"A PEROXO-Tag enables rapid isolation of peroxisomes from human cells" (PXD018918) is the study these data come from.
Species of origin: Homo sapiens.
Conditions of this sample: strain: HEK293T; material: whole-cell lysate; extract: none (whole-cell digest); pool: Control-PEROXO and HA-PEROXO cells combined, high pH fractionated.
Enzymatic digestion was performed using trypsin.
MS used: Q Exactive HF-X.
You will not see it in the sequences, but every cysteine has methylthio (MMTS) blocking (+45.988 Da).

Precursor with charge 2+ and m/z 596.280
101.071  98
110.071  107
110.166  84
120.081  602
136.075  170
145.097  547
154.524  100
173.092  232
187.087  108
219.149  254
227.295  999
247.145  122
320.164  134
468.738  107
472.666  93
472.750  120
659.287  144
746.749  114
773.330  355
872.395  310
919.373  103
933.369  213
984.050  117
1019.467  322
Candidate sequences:
1. TAFVNSCYIK (0.90)
Theoretical neutral mass: 1190.5464 Da
Share of listed intensity explained: 55%
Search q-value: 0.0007
Protein: Large ribosomal subunit protein mL44 (MRPL44, Q9H9J2)
Protein's organism: Homo sapiens
Neutral mass: 1190.545 Da
Identified fragments: imm F = 120.081, imm Y = 136.075, a2 = 145.097, b2 = 173.092, int. FV-CO = 219.149, int. FV = 247.145, y5 = 659.287, y6 = 773.330, y7 = 872.395, y8 = 1019.467